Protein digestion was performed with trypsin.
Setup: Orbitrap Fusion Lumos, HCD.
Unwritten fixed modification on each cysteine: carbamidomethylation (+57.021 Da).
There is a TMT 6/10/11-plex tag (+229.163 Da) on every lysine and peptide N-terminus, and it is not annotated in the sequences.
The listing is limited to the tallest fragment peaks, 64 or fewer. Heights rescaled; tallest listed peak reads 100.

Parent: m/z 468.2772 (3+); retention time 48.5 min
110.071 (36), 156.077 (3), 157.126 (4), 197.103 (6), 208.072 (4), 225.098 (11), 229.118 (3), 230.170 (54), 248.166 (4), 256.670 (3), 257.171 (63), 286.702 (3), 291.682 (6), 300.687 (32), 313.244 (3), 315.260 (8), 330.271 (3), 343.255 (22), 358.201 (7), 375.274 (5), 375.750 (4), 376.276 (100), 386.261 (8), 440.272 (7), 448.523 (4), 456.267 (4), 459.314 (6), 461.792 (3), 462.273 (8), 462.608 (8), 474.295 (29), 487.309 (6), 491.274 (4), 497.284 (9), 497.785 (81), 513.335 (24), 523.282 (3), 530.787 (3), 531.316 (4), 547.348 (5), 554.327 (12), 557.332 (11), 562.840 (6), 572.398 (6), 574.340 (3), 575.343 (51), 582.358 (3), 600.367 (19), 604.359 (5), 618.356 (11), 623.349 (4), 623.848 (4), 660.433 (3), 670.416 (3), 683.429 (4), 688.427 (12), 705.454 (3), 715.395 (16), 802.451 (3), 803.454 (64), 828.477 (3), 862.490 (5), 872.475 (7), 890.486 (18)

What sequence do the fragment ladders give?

The 3+ precursor at m/z 468.2772 corresponds to a neutral mass of 1401.810 Da.

Stepping through the y ions from the C-terminus, beginning from water plus a proton (19.018):
y1 376.276: +357.258 = K(+229.16)
y2 513.335: +137.059 = H
y3 600.367: +87.032 = S
y4 715.395: +115.028 = D
y5 828.477: +113.082 = L/I
Whole peptide (MH+) minus the last y ion: 574.34 = a gap that this step does not resolve

b series, N-terminal residue first, counted from a proton (1.007):
b1 343.255: +342.248 = L/I with the terminal +229.16
b2 474.295: +131.040 = M
b3 575.343: +101.048 = T
b4 688.427: +113.084 = L/I
b5 803.454: +115.027 = D
b6 890.486: +87.032 = S
From the last b ion to the whole peptide (MH+ - H2O): 494.32 = a gap that fits H + K(+229.16) (order open)

The peptide that matches is IMTLDSHK, with a calculated mass of 1401.806 Da. Note that the steps do not separate L from I.

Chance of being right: 99%
Annotated peaks:
* 376.276 = y(1) +K
* 513.335 = y(2) +H
* 257.171 = y(2)²⁺
* 600.367 = y(3) +S
* 300.687 = y(3)²⁺
* 715.395 = y(4) +D
* 358.201 = y(4)²⁺
* 828.477 = y(5) +L
* 530.787 = y(7)²⁺ +MT
* 343.255 = b(1) +I
* 474.295 = b(2) +M
* 575.343 = b(3) +T
* 688.427 = b(4) +L
* 803.454 = b(5) +D
* 890.486 = b(6) +S
* 582.358 = y(3)-H2O
* 291.682 = y(3)-H2O²⁺
* 557.332 = b(3)-H2O
* 670.416 = b(4)-H2O
* 872.475 = b(6)-H2O
* 315.260 = a(1)
* 547.348 = a(3)
* 660.433 = a(4)
* 862.490 = a(6)
* 462.273 = precursor-H2O³⁺
* 197.103 = internal SH-CO
* 225.098 = internal SH
* 229.118 = internal LD
* 110.071 = immonium H
* 230.170 = cleaved tag
* 462.608 = precursor-H2O³⁺+i